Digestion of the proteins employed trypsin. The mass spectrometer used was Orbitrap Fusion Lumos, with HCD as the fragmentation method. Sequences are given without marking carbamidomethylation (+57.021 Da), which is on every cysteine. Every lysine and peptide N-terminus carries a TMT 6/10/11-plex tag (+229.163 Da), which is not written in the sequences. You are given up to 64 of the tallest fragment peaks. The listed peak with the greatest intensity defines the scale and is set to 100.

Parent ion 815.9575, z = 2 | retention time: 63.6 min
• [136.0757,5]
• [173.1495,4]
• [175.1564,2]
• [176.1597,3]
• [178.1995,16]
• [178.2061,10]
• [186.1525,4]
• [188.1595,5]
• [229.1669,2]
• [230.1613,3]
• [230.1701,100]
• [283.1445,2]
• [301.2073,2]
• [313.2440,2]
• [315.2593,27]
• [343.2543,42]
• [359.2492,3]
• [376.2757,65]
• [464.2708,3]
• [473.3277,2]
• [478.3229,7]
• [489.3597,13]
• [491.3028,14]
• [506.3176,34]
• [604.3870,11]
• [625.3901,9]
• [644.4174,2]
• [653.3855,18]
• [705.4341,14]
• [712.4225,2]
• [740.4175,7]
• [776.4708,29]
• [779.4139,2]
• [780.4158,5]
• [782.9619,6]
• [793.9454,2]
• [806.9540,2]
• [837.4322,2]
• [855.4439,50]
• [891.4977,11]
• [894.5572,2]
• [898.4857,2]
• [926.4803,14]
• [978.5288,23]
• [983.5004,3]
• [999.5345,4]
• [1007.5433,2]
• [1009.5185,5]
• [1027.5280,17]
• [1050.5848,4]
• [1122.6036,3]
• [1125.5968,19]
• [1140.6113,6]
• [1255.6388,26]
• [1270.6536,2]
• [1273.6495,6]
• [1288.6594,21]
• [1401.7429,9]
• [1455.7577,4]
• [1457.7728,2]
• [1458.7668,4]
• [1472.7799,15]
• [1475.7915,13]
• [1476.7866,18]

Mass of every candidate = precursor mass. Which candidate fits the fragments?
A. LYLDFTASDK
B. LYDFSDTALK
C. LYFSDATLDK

Answer: C, LYFSDATLDK. Match counts for b and y ions: 8 for A, 9 for B and 18 for C.

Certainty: 99%
Fragment matches: y1 376.2757, y2 491.3028, y3 604.3870, y4 705.4341, y5 776.4708, y6 891.4977, y7 978.5288, y8 1125.5968, y9 1288.6594, b1 343.2543, b2 506.3176, b3 653.3855, b4 740.4175, b5 855.4439, b6 926.4803, b7 1027.5280, b8 1140.6113, b9 1255.6388, y1-NH3 359.2492, y9-H2O 1270.6536, b5-H2O 837.4322, b7-H2O 1009.5185, b8-H2O 1122.6036, a1 315.2593, a2 478.3229, a3 625.3901, a4 712.4225, a6 898.4857, a7 999.5345, prec-H2O 2+ 806.9540, imm(Y) 136.0757, intact tag 230.1701